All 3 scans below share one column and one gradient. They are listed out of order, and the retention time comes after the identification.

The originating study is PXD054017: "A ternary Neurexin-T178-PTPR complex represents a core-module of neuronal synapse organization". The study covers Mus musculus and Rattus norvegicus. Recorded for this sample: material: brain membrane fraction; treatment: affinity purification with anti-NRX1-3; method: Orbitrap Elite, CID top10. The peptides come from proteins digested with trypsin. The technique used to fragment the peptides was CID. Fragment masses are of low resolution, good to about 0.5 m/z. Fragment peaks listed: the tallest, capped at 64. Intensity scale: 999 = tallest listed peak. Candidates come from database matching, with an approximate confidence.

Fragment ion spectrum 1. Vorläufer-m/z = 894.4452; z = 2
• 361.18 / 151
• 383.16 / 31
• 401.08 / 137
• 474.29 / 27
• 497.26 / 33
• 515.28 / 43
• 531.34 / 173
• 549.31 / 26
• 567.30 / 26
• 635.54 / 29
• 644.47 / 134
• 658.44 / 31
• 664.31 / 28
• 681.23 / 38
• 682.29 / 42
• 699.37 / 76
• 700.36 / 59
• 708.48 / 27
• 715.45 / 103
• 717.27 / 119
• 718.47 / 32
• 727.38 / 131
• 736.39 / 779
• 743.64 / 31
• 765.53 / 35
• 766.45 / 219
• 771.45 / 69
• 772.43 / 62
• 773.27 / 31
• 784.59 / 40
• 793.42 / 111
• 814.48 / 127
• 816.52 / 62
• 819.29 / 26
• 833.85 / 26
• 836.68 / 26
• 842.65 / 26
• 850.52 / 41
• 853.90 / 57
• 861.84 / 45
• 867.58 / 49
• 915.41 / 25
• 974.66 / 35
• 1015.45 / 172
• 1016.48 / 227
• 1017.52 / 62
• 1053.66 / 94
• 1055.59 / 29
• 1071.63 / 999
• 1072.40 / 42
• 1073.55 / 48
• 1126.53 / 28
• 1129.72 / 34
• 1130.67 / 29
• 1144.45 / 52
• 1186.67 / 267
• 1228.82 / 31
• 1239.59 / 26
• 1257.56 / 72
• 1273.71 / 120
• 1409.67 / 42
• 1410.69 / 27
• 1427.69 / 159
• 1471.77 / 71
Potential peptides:
1. DSNPTSDPTGTALGISVR	99%
Peak annotations:
ion	m/z
y3	361.18
y4	474.29
y5	531.34
y6	644.47
y7	715.45
y8	816.52
y10	974.66
y11	1071.63
y12	1186.67
y13	1273.71
y15	1471.77
y15^2	736.39
y16^2	793.42
b5	515.28
b7	717.27
b8	814.48
b9	915.41
b11	1073.55
b12	1144.45
b13	1257.56
b15	1427.69
y11-H2O	1053.66
y15-H2O^2	727.38
b5-H2O	497.26
b7-H2O	699.37
b11-H2O	1055.59
b12-H2O	1126.53
b13-H2O	1239.59
b15-H2O	1409.67
RT: 49.4 min

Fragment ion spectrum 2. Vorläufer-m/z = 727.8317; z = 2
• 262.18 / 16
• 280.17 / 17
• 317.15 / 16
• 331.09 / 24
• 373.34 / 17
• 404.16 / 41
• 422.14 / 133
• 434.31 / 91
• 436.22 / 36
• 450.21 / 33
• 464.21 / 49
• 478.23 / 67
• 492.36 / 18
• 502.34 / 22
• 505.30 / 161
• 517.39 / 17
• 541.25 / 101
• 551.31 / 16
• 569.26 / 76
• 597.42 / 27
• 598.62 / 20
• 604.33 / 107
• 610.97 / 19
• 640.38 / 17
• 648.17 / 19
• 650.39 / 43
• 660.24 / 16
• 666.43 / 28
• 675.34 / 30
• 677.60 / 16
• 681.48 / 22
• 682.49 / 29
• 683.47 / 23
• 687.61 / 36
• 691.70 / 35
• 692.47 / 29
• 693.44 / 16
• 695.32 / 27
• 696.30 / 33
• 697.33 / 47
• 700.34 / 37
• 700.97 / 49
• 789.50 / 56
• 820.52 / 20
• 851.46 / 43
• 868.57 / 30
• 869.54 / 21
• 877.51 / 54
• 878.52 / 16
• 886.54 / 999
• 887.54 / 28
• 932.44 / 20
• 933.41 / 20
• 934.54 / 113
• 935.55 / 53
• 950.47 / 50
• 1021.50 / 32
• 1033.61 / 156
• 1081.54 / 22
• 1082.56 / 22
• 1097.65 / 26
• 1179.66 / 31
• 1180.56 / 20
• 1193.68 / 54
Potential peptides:
1. C[Propionamide]SC[Carbamidomethyl]FPGQVAGTTR	90%
Peak annotations:
ion	m/z
y4	434.31
y5	505.30
y6	604.33
y8	789.50
y9	886.54
y10	1033.61
y11	1193.68
y11^2	597.42
b2	262.18
b3	422.14
b4	569.26
b5	666.43
b7	851.46
b8	950.47
b9	1021.50
b11	1179.66
y9-H2O	868.57
b3-H2O	404.16
b8-H2O	932.44
a4	541.25
a6	695.32
y9 M+1	887.54
b11 M+1	1180.56
RT: 36.1 min

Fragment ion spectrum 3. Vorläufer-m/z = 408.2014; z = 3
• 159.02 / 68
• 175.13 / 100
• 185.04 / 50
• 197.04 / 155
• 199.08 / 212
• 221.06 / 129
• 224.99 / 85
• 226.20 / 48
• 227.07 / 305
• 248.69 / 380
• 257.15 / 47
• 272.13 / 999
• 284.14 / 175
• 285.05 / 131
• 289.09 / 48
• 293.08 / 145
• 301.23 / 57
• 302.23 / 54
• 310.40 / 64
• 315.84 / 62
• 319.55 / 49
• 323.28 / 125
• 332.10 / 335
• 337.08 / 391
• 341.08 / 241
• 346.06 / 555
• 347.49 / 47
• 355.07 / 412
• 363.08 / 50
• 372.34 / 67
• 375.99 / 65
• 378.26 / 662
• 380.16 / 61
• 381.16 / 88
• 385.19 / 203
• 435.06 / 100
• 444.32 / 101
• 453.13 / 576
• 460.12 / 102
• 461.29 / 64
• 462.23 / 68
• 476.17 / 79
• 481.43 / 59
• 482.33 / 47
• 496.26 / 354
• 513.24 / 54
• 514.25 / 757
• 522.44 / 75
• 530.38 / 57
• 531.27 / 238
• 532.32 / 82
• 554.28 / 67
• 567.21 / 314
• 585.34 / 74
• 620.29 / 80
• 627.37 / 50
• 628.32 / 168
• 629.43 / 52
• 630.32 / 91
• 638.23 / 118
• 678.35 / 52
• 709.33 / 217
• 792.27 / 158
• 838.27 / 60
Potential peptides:
1. YHYSSAT[Formyl]IPR	90%
Peak annotations:
ion	m/z
y1	175.13
y2	272.13
y3	385.19
y4	514.25
y5	585.34
y5^2	293.08
y6^2	337.08
y7^2	380.16
y9^2	530.38
b2	301.23
b5	638.23
b5^2	319.55
b6	709.33
b6^2	355.07
b7	838.27
b8^2	476.17
b5-H2O	620.29
y5-H2O^2 or b2-NH3	284.14
RT: 33.1 min